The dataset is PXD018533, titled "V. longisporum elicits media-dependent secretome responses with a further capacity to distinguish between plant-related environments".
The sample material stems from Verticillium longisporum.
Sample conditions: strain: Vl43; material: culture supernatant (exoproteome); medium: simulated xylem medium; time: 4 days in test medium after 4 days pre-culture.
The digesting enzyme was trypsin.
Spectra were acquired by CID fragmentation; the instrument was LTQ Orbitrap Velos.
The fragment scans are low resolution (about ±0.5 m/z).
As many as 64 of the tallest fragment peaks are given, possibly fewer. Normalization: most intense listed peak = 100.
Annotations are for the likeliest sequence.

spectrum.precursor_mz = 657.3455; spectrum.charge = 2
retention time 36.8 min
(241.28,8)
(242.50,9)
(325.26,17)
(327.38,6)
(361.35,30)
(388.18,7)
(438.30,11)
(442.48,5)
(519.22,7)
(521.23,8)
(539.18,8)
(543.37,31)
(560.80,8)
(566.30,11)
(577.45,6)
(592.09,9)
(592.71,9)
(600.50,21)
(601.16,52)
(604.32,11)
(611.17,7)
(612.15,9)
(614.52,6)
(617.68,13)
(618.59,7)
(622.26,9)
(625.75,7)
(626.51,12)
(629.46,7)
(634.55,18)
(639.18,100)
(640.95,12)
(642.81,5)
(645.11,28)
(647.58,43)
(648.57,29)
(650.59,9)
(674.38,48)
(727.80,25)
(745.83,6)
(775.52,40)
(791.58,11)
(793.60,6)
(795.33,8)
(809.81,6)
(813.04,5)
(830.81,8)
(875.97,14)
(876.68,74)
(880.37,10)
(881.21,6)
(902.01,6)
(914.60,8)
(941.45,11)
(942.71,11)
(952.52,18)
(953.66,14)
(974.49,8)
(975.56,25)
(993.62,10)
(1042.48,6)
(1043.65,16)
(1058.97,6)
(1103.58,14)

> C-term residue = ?
That is arginine (R).

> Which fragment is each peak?
* 361.35 = y2 +WR
* 577.45 = y4 +SE
* 674.38 = y5 +P
* 775.52 = y6 +T
* 388.18 = y6^2+
* 876.68 = y7 +T
* 975.56 = y8 +V
* 1103.58 = y9 +Q
* 601.16 = y10^2+ +P
* 438.30 = b4
* 543.37 = y9-H2O^2+
* 521.23 = b5-H2O

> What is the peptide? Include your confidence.
LPQVTTPSEWR [99%]

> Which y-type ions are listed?
y2, y4, y5, y6, y7, y8, y9 and y10.

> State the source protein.
Uncharacterized protein (HYQ45_002269, A0A8I2ZYY1), residues 152 to 162 (shared; other genes: 7).

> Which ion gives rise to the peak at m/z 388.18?
m/z 388.18: y6^2+, the last 6 residues (TPSEWR), charge 2+.